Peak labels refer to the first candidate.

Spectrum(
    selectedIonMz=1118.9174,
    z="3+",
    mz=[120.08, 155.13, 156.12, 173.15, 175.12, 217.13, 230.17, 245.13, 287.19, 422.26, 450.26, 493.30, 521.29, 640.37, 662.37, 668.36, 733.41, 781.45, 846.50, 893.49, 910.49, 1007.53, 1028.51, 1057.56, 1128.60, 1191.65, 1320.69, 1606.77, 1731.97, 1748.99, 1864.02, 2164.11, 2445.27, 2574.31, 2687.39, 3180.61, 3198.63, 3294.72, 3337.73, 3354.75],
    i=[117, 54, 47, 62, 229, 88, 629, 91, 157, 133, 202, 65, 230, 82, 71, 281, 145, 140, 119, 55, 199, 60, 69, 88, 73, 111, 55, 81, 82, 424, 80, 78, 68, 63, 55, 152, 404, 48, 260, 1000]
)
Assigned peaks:
m/z 120.08: immonium F
m/z 175.12: y1
m/z 230.17: tag ion
m/z 287.19: b1
m/z 422.26: a2
m/z 450.26: b2
m/z 493.30: a3
m/z 521.29: b3
m/z 640.37: a4
m/z 668.36: b4
m/z 781.45: b5
m/z 893.49: y5
m/z 910.49: b6
m/z 1007.53: y6
m/z 1057.56: b7
m/z 1128.60: b8
m/z 1191.65: y8
m/z 1320.69: y9
m/z 1606.77: b12
m/z 1731.97: y11-NH3
m/z 1748.99: y11
m/z 1864.02: y12
m/z 2164.11: b15
m/z 2445.27: y17
m/z 2574.31: y18
m/z 2687.39: y19
m/z 3354.75: precursor
Call: [+229.1629]-GYAFIEFASFEDAK[+229.1629]EALNSC[+57.0215]NK[+229.1629]R
Confidence: very strong, 99%
Modifications: a TMT 6/10/11-plex tag on the N-terminus, a TMT 6/10/11-plex tag on K14, carbamidomethylation on C20 and a TMT 6/10/11-plex tag on K22
Precursor mass error: -0.6 ppm
Matched intensity: 75%
Bonds covered: 15 of 22
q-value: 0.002
From protein: Nucleolin (NCL, P19338)
Location: 524-546
Order taken from the database: S9-E11, A13-K14, A16-L17, S19-K22

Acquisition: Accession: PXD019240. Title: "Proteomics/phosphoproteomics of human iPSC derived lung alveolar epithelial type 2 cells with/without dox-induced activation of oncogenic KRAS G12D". The sample comes from Homo sapiens. Experimental condition: strain: iPSC line with NKX2-1 GFP and SFTPC tdTomato reporters; material: iPSC-derived alveolar epithelial type 2 cells; genotype: doxycycline-inducible KRAS G12D in AAVS1; extract: whole proteome; tmt mix: doxycycline vs vehicle. The protein sample was treated with trypsin for digestion. MS used: Q Exactive HF-X. Fragment peaks have been charge-reduced to 1+ wherever their charge could be determined.